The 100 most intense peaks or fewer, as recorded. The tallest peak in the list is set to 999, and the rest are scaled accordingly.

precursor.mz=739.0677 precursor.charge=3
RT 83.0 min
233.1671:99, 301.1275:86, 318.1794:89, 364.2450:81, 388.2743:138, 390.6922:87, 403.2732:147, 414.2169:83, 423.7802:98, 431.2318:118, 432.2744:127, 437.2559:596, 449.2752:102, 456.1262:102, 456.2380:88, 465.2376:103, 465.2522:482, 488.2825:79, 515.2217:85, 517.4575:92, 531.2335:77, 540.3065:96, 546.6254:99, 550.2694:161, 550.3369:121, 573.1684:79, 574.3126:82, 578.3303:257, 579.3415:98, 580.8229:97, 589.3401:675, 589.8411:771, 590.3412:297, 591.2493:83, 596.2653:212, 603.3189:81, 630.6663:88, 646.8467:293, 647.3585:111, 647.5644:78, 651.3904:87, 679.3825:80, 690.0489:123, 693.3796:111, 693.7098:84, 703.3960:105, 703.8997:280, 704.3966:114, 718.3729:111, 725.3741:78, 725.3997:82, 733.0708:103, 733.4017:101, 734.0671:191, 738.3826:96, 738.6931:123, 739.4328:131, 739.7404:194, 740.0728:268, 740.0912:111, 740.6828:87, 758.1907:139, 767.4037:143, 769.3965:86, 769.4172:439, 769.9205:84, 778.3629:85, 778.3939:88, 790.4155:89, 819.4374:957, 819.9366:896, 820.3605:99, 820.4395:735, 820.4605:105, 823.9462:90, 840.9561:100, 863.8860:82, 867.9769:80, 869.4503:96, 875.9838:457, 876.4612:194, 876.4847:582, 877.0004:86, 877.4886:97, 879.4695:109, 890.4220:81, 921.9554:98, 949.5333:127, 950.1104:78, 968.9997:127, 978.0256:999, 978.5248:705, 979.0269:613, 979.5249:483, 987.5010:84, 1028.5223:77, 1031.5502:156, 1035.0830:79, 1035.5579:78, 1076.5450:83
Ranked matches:
#1 FLGFITMIDPPRPGVADAVAK: 90%
Chemical formula: C103H163N25O27S
Monoisotopic mass: 2214.1871 Da
Share of listed intensity explained: 57%
Bonds covered: 10 of 20
Stretches of unproven order: P10-V15, A16-K21
Peak identities: y19++ = 978.03, y16++ = 819.44, y16++ M+1 = 819.94, y12++ M+1 = 589.84, y16++ M+2 = 820.44, y19++ M+1 = 978.52, y12++ = 589.34, y19++ M+2 = 979.03, a4+ = 437.26, y17++ M+1 = 876.48, y19++ M+3 = 979.52, b4+ = 465.25, y17++ = 875.98, y12++ M+2 = 590.34, y13++ = 646.85, b5+ = 578.33, y18++ = 949.53, y20+++ = 690.05, a5+ = 550.34, y14++ = 703.40, p-H2O+++ = 733.07, p-H2O+++ M+1 = 733.40, a2+ = 233.17, y12-NH3++ = 580.82, b3+ = 318.18, a6+ = 651.39, y6+ = 574.31, b6+ = 679.38

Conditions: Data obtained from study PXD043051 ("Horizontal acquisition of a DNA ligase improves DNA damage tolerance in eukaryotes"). Organism(s): Adineta vaga. Experimental condition: material: whole animal soluble protein extract. For digestion, trypsin was used. Mass spectrometer: timsTOF Pro.